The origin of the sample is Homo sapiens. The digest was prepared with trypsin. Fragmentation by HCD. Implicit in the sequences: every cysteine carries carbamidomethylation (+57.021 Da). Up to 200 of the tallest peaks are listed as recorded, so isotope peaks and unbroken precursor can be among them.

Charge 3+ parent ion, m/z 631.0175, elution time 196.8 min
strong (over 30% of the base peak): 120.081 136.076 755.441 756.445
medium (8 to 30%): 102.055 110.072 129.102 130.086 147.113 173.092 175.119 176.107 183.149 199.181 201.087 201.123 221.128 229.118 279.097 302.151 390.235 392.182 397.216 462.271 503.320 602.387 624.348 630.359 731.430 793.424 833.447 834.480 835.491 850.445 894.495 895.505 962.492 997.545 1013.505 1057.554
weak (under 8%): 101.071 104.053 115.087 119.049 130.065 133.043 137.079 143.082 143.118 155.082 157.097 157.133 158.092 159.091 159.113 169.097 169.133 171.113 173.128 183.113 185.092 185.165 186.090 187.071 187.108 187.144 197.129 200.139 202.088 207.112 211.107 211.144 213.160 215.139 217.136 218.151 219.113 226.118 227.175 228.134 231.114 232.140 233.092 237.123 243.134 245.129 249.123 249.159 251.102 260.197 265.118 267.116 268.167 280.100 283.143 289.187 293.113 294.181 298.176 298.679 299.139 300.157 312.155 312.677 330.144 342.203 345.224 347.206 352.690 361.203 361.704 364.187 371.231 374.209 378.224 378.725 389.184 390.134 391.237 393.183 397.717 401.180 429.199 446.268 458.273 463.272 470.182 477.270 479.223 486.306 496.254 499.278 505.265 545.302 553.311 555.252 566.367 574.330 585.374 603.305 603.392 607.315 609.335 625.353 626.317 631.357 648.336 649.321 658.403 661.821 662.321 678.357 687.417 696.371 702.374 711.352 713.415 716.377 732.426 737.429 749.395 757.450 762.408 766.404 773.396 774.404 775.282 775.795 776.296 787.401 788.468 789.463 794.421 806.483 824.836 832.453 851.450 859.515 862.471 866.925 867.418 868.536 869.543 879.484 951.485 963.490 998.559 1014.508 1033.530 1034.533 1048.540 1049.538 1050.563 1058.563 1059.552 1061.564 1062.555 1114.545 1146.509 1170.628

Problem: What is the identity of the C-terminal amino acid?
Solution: K, that is, lysine.

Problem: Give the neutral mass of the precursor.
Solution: Computed: 1890.031 Da. Method: (m/z − 1.00728) × 3.

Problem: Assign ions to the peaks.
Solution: 147.113 = y1 +K, 218.151 = y2 +A, 289.187 = y3 +A, 390.235 = y4 +T, 503.320 = y5 +L, 602.387 = y6 +V, 731.430 = y7 +E, 894.495 = y8 +Y, 1057.554 = y9 +Y, 1170.628 = y10 +L, 833.447 = y16++, 553.311 = b6, 624.348 = b7 +A, 312.677 = b7++, 361.203 = b8++ +P, 834.480 = b9 +L, 997.545 = b10 +Y, 499.278 = b10++, 129.102 = y1-H2O, 130.086 = y1-NH3, 200.139 = y2-H2O, 201.123 = y2-NH3, 187.108 = y4-NH3++, 713.415 = y7-H2O, 183.113 = b4-NH3++, 607.315 = b7-NH3, 352.690 = b8-NH3++, 793.424 = b15-NH3++, 806.483 = a9, 342.203 = internal EVL, 374.209 = internal PLY, 496.254 = internal PVGGNA, 102.055 = Imm-E, 136.076 = Imm-Y, 137.079 = Imm-Y isotope, 361.704 = b8++ isotope, 391.237 = y4 isotope, 603.392 = y6 isotope, 625.353 = b7 isotope, 835.491 = b9 isotope, 895.505 = y8 isotope, 1058.563 = y9 isotope

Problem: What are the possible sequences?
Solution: KPVGGNAPLYYEVLTAAK (confidence 0.99)
Likely co-fragmented peptide: YDILPLSPVSR [z=2] - 175.119 = y1, 279.097 = b2, 392.182 = b3, 458.273 = y4, 505.265 = b4, 545.302 = y5, 755.441 = y7, 998.559 = b9